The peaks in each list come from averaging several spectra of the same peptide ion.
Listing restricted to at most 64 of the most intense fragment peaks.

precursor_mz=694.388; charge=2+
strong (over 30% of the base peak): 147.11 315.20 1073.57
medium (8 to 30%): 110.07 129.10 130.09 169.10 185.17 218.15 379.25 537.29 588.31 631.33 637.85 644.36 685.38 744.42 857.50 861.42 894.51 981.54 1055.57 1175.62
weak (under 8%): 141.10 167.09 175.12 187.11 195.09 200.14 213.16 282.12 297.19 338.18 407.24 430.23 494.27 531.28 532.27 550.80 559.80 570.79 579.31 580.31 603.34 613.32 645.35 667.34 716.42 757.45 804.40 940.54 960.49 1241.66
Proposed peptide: LVGHSHLLTDPAK, 99%
Theoretical neutral mass: 1386.7619 Da
Peak assignments: 147.11 -> y1, 218.15 -> y2, 315.20 -> y3, 430.23 -> y4, 531.28 -> y5, 644.36 -> y6, 757.45 -> y7, 894.51 -> y8, 981.54 -> y9, 559.80 -> y10^2+, 1175.62 -> y11, 588.31 -> y11^2+, 637.85 -> y12^2+, 213.16 -> b2, 407.24 -> b4, 494.27 -> b5, 631.33 -> b6, 744.42 -> b7, 857.50 -> b8, 1073.57 -> b10, 537.29 -> b10^2+, 1241.66 -> b12, 129.10 -> y1-18, 130.09 -> y1-17, 200.14 -> y2-18, 297.19 -> y3-18, 550.80 -> y10-18^2+, 579.31 -> y11-18^2+, 613.32 -> b6-18, 940.54 -> b9-18, 1055.57 -> b10-18, 185.17 -> a2, 379.25 -> a4, 603.34 -> a6, 716.42 -> a7, 685.38 -> precursor-18^2+, 141.10 -> internal PA-28, 167.09 -> internal GH-28, 169.10 -> internal PA, 195.09 -> internal GH, 282.12 -> internal GHS, 338.18 -> internal SHL, 110.07 -> H immonium

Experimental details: Taxon: Escherichia coli. The method of fragmentation was HCD.